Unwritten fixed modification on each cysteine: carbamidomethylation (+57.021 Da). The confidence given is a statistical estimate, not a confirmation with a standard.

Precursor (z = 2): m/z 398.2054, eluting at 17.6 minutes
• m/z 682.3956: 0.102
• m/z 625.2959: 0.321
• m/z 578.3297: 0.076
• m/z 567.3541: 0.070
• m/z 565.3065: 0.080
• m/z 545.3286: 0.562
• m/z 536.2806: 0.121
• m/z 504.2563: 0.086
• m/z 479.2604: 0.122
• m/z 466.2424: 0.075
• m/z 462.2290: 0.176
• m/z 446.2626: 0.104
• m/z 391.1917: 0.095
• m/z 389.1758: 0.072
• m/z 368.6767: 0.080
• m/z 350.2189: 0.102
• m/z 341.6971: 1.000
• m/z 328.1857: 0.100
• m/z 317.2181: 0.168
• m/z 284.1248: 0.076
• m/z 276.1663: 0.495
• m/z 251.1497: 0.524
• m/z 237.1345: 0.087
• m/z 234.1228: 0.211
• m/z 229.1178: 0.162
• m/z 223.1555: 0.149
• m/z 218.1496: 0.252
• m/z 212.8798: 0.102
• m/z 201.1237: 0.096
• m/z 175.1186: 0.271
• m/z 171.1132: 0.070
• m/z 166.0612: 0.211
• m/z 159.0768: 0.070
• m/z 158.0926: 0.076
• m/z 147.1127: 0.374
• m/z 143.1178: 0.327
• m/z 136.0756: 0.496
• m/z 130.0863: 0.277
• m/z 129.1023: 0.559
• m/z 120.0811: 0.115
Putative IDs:
  GLYADTR, probability 99%
Mods: none; Matched intensity: 27%; Bond coverage: 5 of 6; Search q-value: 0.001; Protein: Nuclear cap-binding protein subunit 3 (NCBP3, Q53F19); Position in protein: 532-538; Neutral mass: 794.396 Da
Identified fragments:
• m/z 682.3956: 0.102 = ?
• m/z 625.2959: 0.321 = y5
• m/z 578.3297: 0.076 = ?
• m/z 567.3541: 0.070 = ?
• m/z 565.3065: 0.080 = ?
• m/z 545.3286: 0.562 = ?
• m/z 536.2806: 0.121 = ?
• m/z 504.2563: 0.086 = ?
• m/z 479.2604: 0.122 = ?
• m/z 466.2424: 0.075 = ?
• m/z 462.2290: 0.176 = y4
• m/z 446.2626: 0.104 = ?
• m/z 391.1917: 0.095 = y3
• m/z 389.1758: 0.072 = ?
• m/z 368.6767: 0.080 = ?
• m/z 350.2189: 0.102 = ?
• m/z 341.6971: 1.000 = ?
• m/z 328.1857: 0.100 = ?
• m/z 317.2181: 0.168 = ?
• m/z 284.1248: 0.076 = ?
• m/z 276.1663: 0.495 = y2
• m/z 251.1497: 0.524 = ?
• m/z 237.1345: 0.087 = ?
• m/z 234.1228: 0.211 = ?
• m/z 229.1178: 0.162 = ?
• m/z 223.1555: 0.149 = ?
• m/z 218.1496: 0.252 = ?
• m/z 212.8798: 0.102 = ?
• m/z 201.1237: 0.096 = ?
• m/z 175.1186: 0.271 = y1
• m/z 171.1132: 0.070 = b2
• m/z 166.0612: 0.211 = ?
• m/z 159.0768: 0.070 = ?
• m/z 158.0926: 0.076 = y1-NH3
• m/z 147.1127: 0.374 = ?
• m/z 143.1178: 0.327 = a2
• m/z 136.0756: 0.496 = immonium Y
• m/z 130.0863: 0.277 = ?
• m/z 129.1023: 0.559 = ?
• m/z 120.0811: 0.115 = ?
Probably co-isolated: LHVEVAK, 2+, precursor 398.24. Ions: 147.1127: y1; 218.1496: y2; 251.1497: b2; 317.2181: y3; 350.2189: b3; 446.2626: y4; 479.2604: b4; 545.3286: y5; 578.3297: b5

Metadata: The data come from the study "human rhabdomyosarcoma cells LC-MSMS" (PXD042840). The sample was obtained from Homo sapiens. Experimental condition: strain: RD cell line; EV-A71 strain H; material: cells; medium: DMEM with 2% FBS; treatment: EV-A71 infection + Pien Tze Huang; dose: 20 µg/mL Pien Tze Huang; MOI 0.01; time: 24 h. The enzyme used for digestion was trypsin. Mass spectrometer: Q Exactive HF. Fragmentation method: HCD.